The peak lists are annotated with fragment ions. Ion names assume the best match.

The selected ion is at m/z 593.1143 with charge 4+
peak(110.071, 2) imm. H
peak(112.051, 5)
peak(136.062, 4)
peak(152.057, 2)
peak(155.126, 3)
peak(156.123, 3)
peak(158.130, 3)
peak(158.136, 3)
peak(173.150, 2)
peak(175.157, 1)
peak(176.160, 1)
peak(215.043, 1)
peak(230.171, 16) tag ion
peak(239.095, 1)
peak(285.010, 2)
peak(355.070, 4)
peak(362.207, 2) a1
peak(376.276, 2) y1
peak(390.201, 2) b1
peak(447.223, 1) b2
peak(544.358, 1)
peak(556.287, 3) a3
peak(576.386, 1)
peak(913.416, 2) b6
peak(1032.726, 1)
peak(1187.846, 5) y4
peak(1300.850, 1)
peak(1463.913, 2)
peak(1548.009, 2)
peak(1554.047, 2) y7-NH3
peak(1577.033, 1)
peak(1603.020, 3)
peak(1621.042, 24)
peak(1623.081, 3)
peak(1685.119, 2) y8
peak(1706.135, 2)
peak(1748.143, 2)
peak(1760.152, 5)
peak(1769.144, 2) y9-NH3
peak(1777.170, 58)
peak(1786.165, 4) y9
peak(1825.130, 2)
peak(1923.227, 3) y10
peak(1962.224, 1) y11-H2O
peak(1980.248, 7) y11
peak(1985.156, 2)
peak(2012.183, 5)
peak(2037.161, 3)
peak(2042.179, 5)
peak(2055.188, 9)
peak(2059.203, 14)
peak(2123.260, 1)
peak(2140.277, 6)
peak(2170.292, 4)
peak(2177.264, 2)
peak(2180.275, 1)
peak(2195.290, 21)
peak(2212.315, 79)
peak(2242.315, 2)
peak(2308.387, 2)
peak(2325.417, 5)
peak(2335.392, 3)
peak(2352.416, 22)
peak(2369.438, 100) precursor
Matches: {"[TMT6plex]-C[Carbamidomethyl]GHTNNLRPK[TMT6plex]K[TMT6plex]K[TMT6plex]": "90%"}
Mods: a TMT 6/10/11-plex tag on the N-terminus, carbamidomethylation on C1, a TMT 6/10/11-plex tag on K10, a TMT 6/10/11-plex tag on K11 and a TMT 6/10/11-plex tag on K12
Mass error: -0.7 ppm
Taxon: Homo sapiens
Neutral mass: 2368.428 Da
Stretches of unproven order: L7-R8, P9-K11

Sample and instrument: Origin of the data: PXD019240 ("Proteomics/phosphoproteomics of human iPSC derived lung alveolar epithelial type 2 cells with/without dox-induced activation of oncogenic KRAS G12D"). The sample was taken from Homo sapiens. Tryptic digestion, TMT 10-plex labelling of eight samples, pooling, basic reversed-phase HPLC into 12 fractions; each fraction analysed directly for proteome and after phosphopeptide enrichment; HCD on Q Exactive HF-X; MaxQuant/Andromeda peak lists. Recorded for this sample: strain: iPSC line with NKX2-1 GFP and SFTPC tdTomato reporters; material: iPSC-derived alveolar epithelial type 2 cells; genotype: doxycycline-inducible KRAS G12D in AAVS1; extract: phosphopeptide enrichment; tmt mix: doxycycline vs vehicle. The enzyme used for digestion was trypsin. Analysis was carried out on Q Exactive HF-X. Charge deconvolution was applied to those fragments whose charge was readable.